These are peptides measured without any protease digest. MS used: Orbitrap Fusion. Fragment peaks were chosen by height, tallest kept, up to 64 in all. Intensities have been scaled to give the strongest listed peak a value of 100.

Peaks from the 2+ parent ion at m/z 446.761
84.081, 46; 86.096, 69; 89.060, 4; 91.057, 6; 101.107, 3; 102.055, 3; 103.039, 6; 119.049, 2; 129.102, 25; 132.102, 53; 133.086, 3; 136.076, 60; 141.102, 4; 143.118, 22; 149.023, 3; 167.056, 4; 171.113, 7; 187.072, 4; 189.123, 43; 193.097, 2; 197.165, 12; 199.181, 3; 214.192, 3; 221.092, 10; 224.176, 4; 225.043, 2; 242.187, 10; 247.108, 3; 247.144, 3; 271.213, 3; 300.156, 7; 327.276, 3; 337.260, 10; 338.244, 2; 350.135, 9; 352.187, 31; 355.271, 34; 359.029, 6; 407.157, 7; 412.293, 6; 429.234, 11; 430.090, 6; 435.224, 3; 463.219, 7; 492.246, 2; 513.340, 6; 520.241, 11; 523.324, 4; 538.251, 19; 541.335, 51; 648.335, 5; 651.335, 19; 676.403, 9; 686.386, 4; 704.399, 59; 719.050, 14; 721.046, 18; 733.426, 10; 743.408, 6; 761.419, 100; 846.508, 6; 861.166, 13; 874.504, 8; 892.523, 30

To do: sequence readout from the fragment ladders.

Converting the precursor at m/z 446.761 (2+) to neutral mass gives 891.507 Da.

We read the y series from the C-terminus, starting from water plus a proton (19.018):
y1 132.102: +113.084 = L/I
y2 189.123: +57.021 = G
y3 352.187: +163.064 = Y
y ion 538.251: +186.064 = possibly W, or A + D, or E + G (order not shown)
y ion 651.335: +113.084 = L/I
Last y ion to whole peptide (MH+): 241.18 = possibly K + L/I (order not shown)

b-ion series, N-terminus onward, starting at 1.007 (a proton):
b2 242.187: +241.180 = possibly K + L/I (order not shown)
b3 355.271: +113.084 = L/I
b4 412.293: +57.022 = G
b5 541.335: +129.042 = E
b6 704.399: +163.064 = Y
b7 761.419: +57.020 = G
Mass difference, last b ion to MH+ minus H2O: 113.09 = L/I

Reading, N- to C-terminus: {241.180}LGEYGL (unresolved stretches are given as masses). L is written for L/I.

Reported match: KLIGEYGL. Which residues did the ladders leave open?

KL accounts for the 241.180 gap (calc. 241.179).
Peptide mass: 891.507 Da (calculated).

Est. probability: 0.99
Explained peaks: b7 761.42, imm L/I 86.10, imm Y 136.08, b6 704.40, y1 132.10, b5 541.34, imm K-NH3 84.08, y2 189.12, b3 355.27, y3 352.19, y5 538.25, y6 651.34, y5-H2O 520.24, b3-H2O 337.26, b2 242.19, internal YG 221.09, a7 733.43, a6 676.40, internal GEY 350.14, internal GEYG 407.16, internal IGE 300.16, y2-H2O 171.11, y4-H2O 463.22, a5 513.34, b7-H2O 743.41, b4 412.29, b2-H2O 224.18, internal GE 187.07, b6-H2O 686.39, b5-H2O 523.32, a3 327.28, a2 214.19, a1 101.11, imm E 102.06, b3-NH3 338.24, internal YG-CO 193.10